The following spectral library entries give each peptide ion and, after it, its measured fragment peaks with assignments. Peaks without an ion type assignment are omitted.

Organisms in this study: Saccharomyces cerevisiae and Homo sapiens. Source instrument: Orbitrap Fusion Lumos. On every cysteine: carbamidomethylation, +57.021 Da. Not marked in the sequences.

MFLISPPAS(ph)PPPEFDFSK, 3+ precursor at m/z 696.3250
157.10;9.4 (internal SP-CO)
167.08;2.7 (internal SP-H2O)
185.09;8.5 (internal SP)
195.11;2.2 (internal PP)
199.18;5.6 (internal LI-CO)
201.12;2.3 (internal IS)
227.18;3.3 (internal LI)
233.16;3.9 (internal FL-CO)
234.14;4.9 (y2)
251.12;57.2 (a2)
261.16;3.7 (internal FL)
279.12;48.5 (b2)
314.21;3.0 (internal LIS)
353.18;2.2 (internal SPPA)
374.24;1.8 (internal FLI)
381.21;8.5 (y3)
392.20;28.0 (b3)
433.15;2.9 (internal PPAS(ph))
483.73;12.0 (y8^2+)
505.29;2.3 (b4)
532.26;12.3 (y9^2+)
566.77;11.5 (y10-H3PO4^2+)
574.30;2.2 (b5-H2O)
586.25;2.3 (internal PPEFD)
592.32;1.7 (b5)
643.31;4.6 (y5)
650.81;3.4 (y12-H3PO4^2+)
651.32;3.4 (y12-H3PO4^2+ isotope)
683.30;2.2 (internal PPPEFD)
699.34;100.0 (y13-H3PO4^2+)
742.86;26.3 (y14-H3PO4^2+)
748.33;22.1 (y13^2+)
851.39;1.7 (y7-H2O)
869.40;20.6 (y7)
926.48;1.7 (b9-H3PO4)
966.46;27.8 (y8)
1063.51;16.7 (y9)
1132.53;10.2 (y10-H3PO4)
1203.56;7.0 (y11-H3PO4)
1300.62;23.5 (y12-H3PO4)
1397.67;4.0 (y13-H3PO4)
1484.71;2.2 (y14-H3PO4)
Confidence: firm